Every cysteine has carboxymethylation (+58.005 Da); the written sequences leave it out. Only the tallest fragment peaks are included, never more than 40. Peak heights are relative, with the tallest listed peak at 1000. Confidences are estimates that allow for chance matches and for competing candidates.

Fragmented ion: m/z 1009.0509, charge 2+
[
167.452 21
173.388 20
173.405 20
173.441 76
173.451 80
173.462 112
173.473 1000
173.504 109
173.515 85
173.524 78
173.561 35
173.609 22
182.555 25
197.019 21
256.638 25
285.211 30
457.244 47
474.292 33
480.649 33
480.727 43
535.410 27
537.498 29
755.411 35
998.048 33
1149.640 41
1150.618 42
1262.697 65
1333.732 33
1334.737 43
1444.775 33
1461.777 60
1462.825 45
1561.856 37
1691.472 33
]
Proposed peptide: SGQLAVQALEQFATVVEVK, probability 0.90
PTMs: none; Formula: C90H149N23O29; Monoisotopic mass: 2016.0892 Da; Matched intensity: 14%; Bond coverage: 5 of 18; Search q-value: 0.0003; Precursor neutral mass: 2016.087 Da; Residues whose order the peaks leave open: S1-A5, L9-V15, V16-K19
Assignments: [(457.24, "b5+"), (474.29, "y4+"), (755.41, "b8+"), (1262.70, "y11+"), (1333.73, "y12+"), (1334.74, "y12+ isotope"), (1444.78, "y13-NH3+"), (1461.78, "y13+")]

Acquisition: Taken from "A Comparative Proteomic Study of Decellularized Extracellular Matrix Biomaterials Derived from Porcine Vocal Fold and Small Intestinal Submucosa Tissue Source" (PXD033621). organism=Sus scrofa. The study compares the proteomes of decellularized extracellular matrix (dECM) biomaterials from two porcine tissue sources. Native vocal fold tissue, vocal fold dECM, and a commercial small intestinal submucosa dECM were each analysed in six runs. Vocal fold dECM made by NaCl lysis, nuclease and isopropanol washes, then cryomilling. Lysates run as a single stacking gel band, reduced with DTT, alkylated with iodoacetic acid, trypsin digested. Nano-LC C18 3 h gradient, Orbitrap Fusion, HCD top speed. Protein cleavage by trypsin. Data acquired on Orbitrap Fusion.